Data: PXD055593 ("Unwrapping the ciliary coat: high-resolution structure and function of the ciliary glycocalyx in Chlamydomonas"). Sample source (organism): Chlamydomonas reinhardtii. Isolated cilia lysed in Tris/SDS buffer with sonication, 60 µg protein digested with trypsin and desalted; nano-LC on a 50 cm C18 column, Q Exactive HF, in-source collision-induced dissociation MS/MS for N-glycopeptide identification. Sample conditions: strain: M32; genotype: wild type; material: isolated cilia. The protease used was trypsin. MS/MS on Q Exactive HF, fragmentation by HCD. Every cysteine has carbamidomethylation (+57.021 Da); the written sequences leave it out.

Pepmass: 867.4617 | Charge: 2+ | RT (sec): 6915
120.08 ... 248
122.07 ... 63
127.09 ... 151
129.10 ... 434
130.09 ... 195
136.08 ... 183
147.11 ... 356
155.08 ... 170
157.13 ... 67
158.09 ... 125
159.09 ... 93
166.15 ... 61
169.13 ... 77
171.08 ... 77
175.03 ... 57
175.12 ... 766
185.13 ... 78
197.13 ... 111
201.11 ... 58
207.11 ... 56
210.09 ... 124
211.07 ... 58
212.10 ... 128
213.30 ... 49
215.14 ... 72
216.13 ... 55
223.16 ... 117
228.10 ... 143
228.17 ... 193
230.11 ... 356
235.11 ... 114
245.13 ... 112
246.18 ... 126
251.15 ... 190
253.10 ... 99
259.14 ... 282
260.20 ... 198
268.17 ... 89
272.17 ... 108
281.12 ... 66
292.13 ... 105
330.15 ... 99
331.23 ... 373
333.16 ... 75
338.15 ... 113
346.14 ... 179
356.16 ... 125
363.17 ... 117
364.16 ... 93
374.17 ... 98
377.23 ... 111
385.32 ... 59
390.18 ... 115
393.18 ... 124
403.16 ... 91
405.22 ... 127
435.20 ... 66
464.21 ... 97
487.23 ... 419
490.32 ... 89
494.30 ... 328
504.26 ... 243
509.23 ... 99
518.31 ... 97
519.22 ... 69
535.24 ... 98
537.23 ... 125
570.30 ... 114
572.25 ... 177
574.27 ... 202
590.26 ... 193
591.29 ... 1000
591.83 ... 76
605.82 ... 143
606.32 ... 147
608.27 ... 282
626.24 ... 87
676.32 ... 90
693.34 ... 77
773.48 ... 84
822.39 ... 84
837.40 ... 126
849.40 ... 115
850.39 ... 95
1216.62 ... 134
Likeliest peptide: GPLHLAALHDNAFMVK - 98%
Mods: none | Calculated mass: 1732.9083 Da | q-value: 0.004 | Organism: Chlamydomonas reinhardtii | Order not fixed by the main ion series: G1-P2, A6-L8, H9-N11
Matched peaks:
147.11 y1
246.18 y2
377.23 y3
1216.62 y11
155.08 b2
268.17 b3
405.22 b4
518.31 b5
773.48 b8
570.30 b11^2
605.82 b12^2
129.10 y1-H2O
130.09 y1-NH3
228.17 y2-H2O
127.09 a2
490.32 a5
120.08 immonium F
606.32 b12^2 iso1